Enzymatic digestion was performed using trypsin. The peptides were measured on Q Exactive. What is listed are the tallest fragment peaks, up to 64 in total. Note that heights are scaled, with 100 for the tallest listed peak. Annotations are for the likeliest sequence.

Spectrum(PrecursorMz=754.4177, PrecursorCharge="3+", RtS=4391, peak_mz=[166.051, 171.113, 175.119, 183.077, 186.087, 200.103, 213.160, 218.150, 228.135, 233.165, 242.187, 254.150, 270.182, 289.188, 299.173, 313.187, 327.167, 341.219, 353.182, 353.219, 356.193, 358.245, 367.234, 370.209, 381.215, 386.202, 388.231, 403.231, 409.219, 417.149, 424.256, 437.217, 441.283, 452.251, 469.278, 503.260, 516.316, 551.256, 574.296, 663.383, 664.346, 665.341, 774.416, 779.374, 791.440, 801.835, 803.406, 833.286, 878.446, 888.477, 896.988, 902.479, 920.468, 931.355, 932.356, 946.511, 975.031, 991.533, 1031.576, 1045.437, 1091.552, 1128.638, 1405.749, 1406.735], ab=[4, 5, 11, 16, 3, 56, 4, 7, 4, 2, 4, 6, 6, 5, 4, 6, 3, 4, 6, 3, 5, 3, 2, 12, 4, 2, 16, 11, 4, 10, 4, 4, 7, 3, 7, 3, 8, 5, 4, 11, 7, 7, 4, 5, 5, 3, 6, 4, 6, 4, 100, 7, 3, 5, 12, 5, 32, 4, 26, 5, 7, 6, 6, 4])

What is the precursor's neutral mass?
2260.231 Da, i.e. (m/z − 1.00728) × 3.

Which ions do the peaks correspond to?
175.119 [y1 +R], 388.231 [y4 +AAA], 503.260 [y5 +D], 574.296 [y6 +A], 803.406 [y8 +TQ], 902.479 [y9 +V], 1128.638 [y11 +LL], 896.988 [y18^2+], 975.031 [y20^2+ +GV], 1031.576 [y21^2+ +I], 200.103 [b2 +AQ], 313.187 [b3 +I], 370.209 [b4 +G], 469.278 [b5 +V], 888.477 [y18-NH3^2+], 183.077 [b2-NH3], 353.182 [b4-NH3], 452.251 [b5-NH3], 441.283 [a5], 171.113 [IG internal], 213.160 [LV internal], 254.150 [GVP internal], 270.182 [IGV internal], 299.173 [QIG internal], 367.234 [IGVP internal]

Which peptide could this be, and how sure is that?
AQIGVPAGARPDLLVTQADAAAR
Probability: 0.99